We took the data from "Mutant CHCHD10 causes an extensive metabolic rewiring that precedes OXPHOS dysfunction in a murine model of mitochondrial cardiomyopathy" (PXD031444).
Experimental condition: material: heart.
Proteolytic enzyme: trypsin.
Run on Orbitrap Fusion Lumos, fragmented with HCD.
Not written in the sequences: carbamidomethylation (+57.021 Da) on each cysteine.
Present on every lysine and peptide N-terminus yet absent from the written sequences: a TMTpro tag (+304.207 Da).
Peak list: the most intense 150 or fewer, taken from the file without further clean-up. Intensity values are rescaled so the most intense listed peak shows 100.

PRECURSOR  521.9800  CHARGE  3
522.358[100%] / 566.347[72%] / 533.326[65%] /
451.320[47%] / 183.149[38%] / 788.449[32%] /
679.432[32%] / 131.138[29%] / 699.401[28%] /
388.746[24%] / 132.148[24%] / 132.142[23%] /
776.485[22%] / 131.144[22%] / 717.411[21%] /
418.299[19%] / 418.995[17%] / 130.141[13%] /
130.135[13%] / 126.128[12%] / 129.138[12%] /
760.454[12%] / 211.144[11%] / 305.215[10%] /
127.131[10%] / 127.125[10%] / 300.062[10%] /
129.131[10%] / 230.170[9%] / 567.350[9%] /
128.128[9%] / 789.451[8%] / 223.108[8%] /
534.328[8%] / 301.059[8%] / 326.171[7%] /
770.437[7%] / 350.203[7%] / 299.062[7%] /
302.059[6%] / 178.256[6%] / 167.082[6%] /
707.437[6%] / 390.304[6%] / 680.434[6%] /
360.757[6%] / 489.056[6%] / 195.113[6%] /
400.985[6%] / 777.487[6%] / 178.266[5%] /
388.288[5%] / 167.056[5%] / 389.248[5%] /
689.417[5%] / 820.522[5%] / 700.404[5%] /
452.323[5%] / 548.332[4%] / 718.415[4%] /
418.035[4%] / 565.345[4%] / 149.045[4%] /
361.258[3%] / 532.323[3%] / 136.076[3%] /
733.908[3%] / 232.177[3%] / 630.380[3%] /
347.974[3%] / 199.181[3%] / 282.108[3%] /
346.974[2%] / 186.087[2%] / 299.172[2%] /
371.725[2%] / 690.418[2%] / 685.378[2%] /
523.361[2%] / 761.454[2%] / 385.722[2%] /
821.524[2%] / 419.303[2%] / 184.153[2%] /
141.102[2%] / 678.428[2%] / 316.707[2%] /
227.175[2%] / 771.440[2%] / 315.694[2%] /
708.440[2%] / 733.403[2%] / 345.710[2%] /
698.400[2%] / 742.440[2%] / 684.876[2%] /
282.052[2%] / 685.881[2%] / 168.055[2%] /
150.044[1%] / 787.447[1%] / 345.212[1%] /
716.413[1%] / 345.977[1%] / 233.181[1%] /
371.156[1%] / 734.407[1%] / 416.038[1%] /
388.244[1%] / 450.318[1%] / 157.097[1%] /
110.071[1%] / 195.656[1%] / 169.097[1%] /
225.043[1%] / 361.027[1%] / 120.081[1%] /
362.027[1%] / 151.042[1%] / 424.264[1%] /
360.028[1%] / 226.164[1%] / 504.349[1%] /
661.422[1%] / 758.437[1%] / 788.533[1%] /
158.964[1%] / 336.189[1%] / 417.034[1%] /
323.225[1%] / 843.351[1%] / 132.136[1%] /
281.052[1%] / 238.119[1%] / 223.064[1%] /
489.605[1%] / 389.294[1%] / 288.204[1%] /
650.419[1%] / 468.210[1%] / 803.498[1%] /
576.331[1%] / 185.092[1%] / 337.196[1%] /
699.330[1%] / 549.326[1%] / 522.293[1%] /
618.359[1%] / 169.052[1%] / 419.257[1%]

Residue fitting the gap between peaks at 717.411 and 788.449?
Observed 71.038, residue mass 71.037, matched to alanine (A).

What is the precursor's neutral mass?
Applying (m/z − 1.00728) × 3 yields 1562.918 Da.

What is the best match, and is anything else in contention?
IDPSAPLDK [very strong, 99%]

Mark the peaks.
126.128 tag reporter, 127.125 tag reporter, 127.131 tag reporter, 128.128 tag reporter, 129.131 tag reporter, 129.138 tag reporter, 130.135 tag reporter, 130.141 tag reporter, 131.138 tag reporter, 131.144 tag reporter, 132.136 tag reporter, 132.142 tag reporter, 132.148 tag reporter, 141.102 int AP-CO, 157.097 int PS-CO, 167.082 int PS-H2O, 169.097 int AP, 183.149 int PL-CO, 184.153 int PL-CO 13C, 185.092 int PS, 211.144 int PL, 226.164 y1++, 305.215 whole tag, 326.171 int PLD, 371.156 int DPSA, 388.746 y4++, 389.248 y4++ 13C, 390.304 a1+, 418.299 b1+, 419.303 b1+ 13C, 424.264 y5++, 451.320 y1+, 452.323 y1+ 13C, 533.326 b2+, 534.328 b2+ 13C, 548.332 y2-H2O+, 549.326 y2-NH3+, 566.347 y2+, 567.350 y2+ 13C, 630.380 b3+, 661.422 y3-H2O+, 679.432 y3+, 680.434 y3+ 13C, 689.417 a4+, 690.418 a4+ 13C, 699.401 b4-H2O+, 700.404 b4-H2O+ 13C, 717.411 b4+, 718.415 b4+ 13C, 760.454 a5+, 761.454 a5+ 13C, 770.437 b5-H2O+, 771.440 b5-H2O+ 13C, 776.485 y4+, 777.487 y4+ 13C, 788.449 b5+, 789.451 b5+ 13C

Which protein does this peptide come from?
Alcohol dehydrogenase class-3 (Adh5, P28474), residues 160 to 168.

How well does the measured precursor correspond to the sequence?
Using the theoretical m/z of 521.9794, one obtains an error of +1.1 ppm.

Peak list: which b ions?
b1, b2, b3, b4 and b5.

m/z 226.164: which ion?
The signal at m/z 226.164 is annotated y1++: the last residue (K), charge 2+.